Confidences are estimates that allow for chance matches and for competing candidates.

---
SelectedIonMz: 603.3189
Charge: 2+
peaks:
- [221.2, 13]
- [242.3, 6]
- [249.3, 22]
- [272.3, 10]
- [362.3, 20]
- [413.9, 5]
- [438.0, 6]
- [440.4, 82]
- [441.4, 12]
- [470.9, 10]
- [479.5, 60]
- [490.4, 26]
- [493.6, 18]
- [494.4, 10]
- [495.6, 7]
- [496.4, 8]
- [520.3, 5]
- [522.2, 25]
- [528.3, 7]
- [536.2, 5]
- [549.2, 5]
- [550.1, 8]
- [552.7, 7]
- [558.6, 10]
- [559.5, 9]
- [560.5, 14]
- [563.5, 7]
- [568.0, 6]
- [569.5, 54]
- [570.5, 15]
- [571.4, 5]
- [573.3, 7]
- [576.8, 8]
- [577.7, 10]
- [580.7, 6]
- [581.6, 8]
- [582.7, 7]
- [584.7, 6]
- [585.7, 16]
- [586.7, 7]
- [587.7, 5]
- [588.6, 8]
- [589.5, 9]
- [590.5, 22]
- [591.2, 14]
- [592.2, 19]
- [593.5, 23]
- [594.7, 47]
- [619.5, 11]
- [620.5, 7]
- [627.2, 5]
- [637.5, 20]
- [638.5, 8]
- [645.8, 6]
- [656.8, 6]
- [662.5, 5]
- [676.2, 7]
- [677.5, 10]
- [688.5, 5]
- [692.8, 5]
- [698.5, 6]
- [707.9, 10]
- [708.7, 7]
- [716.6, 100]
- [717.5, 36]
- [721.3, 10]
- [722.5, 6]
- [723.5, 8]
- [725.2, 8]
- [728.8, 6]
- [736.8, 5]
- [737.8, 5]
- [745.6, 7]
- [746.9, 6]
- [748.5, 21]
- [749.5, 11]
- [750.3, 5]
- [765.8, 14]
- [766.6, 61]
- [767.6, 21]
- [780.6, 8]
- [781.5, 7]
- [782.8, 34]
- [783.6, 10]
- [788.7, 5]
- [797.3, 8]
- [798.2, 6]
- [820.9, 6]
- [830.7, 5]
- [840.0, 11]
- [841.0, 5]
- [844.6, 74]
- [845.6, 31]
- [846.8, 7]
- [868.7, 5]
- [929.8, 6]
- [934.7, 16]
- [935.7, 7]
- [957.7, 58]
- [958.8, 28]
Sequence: TFIQFEPAPR
Confidence: high
Mods: none; Formula: C57H84N14O15; Calculated mass: 1204.6241 Da; Precursor mass error: -0.7 ppm; Backbone bonds with an ion: 6 of 9; Observed mass: 1204.623 Da; Residues the ladder does not order: T1-F2, P7-A8, P9-R10
Interpreted peaks: y2 = 272.3; y4 = 440.4; y5 = 569.5; y6 = 716.6; y7 = 844.6; y8 = 957.7; y8^2 = 479.5; b2 = 249.3; b3 = 362.3; b4 = 490.4; b5 = 637.5; b6 = 766.6; b8 = 934.7; y6-H2O = 698.5; b5-H2O = 619.5; b6-H2O = 748.5; precursor-H2O^2 = 594.7; y4+i = 441.4; y5+i = 570.5; b5+i = 638.5; y6+i = 717.5; b6+i = 767.6; y7+i = 845.6; b8+i = 935.7; y8+i = 958.8

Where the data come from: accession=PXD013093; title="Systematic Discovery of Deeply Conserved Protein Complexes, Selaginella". The sample was sourced from Selaginella moellendorffii. Experimental condition: run type: fraction series; material: green tissue; extract: native protein extract, size exclusion chromatography; fraction: SEC fraction 26. The proteins were cleaved with trypsin. MS/MS acquired on Orbitrap Fusion Lumos. The fragment scans are low resolution (about ±0.5 m/z).